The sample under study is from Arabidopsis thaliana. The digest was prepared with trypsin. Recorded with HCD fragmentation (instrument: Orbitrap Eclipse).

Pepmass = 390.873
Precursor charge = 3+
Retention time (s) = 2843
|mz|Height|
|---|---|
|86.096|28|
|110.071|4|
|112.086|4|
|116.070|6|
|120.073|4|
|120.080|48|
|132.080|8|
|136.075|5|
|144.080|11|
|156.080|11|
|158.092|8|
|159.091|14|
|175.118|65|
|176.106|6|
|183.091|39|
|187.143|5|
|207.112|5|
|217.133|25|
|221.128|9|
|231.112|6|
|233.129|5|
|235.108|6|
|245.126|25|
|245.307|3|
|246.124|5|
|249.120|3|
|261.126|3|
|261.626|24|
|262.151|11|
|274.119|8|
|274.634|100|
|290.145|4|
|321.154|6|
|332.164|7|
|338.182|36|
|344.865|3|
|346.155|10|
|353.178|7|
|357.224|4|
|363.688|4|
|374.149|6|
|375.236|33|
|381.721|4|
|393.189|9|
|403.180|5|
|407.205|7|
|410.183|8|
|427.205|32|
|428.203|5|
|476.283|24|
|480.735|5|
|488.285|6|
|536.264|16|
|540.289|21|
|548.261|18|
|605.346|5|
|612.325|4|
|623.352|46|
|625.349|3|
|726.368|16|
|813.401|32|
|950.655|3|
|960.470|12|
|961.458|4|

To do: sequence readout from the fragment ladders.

Neutral precursor mass: 1169.597 Da, from m/z 390.873 at charge 3+.

From the C-terminus, the y series, with water plus one proton (19.018) as its origin:
y1 175.118: +156.100 = R
y2 290.145: +115.027 = D
y3 427.205: +137.060 = H
y4 540.289: +113.084 = L/I
y5 726.368: +186.079 = W
y6 813.401: +87.033 = S
y7 960.470: +147.069 = F
Step from the final y ion to the whole peptide (MH+): 210.13 = a gap that fits L/I + P (order open)

These steps get as far as <gap 210.13>FSWLHDR, leaving the gaps open. Leu and Ile weigh the same, so both are written L.

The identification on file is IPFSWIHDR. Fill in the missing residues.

Gap 210.13 -> IP (210.137)
Total: 1169.598 Da calculated, 1169.597 Da from the precursor.

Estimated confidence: 99%
Assigned peaks:
| m/z | ion |
|---|---|
| 175.118 | y1+ |
| 290.145 | y2+ |
| 427.205 | y3+ |
| 540.289 | y4+ |
| 726.368 | y5+ |
| 363.688 | y5++ |
| 813.401 | y6+ |
| 407.205 | y6++ |
| 960.470 | y7+ |
| 480.735 | y7++ |
| 353.178 | y8+++ |
| 158.092 | y1-NH3+ |
| 332.164 | int. PFS |
| 86.096 | Imm-L/I |
| 110.071 | Imm-H |
| 112.086 | Imm-R-NH3 |
| 120.080 | Imm-F |
| 159.091 | Imm-W |